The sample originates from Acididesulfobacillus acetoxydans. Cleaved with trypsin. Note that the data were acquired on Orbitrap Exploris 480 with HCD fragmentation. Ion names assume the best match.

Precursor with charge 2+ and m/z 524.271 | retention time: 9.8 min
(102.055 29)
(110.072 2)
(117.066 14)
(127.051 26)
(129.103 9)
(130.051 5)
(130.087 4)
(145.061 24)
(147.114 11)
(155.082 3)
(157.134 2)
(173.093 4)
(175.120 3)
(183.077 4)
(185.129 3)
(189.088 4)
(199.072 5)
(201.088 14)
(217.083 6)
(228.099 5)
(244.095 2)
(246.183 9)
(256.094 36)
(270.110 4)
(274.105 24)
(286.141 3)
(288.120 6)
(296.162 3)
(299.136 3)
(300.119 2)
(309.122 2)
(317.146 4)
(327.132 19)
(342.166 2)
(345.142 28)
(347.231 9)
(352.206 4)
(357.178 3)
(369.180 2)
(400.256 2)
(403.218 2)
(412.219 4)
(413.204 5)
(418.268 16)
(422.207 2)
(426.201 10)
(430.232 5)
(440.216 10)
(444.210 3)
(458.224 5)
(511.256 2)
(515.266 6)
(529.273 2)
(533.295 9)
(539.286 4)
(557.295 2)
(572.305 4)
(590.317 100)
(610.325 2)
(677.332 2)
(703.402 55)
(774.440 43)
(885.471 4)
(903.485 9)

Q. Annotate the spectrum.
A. 147.114: y1, 246.183: y2, 347.231: y3, 418.268: y4, 533.295: y5, 590.317: y6, 703.402: y7, 352.206: y7++, 774.440: y8, 903.485: y9, 145.061: b2, 274.105: b3, 345.142: b4, 458.224: b5, 129.103: y1-H2O, 130.087: y1-NH3, 400.256: y4-H2O, 572.305: y6-H2O, 885.471: y9-H2O, 127.051: b2-H2O, 256.094: b3-H2O, 327.132: b4-H2O, 440.216: b5-H2O, 117.066: a2, 317.146: a4, 430.232: a5, 515.266: prec-H2O++, 155.082: int AT-H2O, 157.134: int AL-CO, 173.093: int AT, 183.077: int EA-H2O, 185.129: int AL, 189.088: int SE-CO, 199.072: int SE-H2O, 201.088: int EA, 217.083: int SE, 244.095: int GDA, 270.110: int SEA-H2O, 286.141: int LGD, 288.120: int SEA, 357.178: int ALGD, 102.055: immonium E

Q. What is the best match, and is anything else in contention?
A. GSEALGDATVK 99%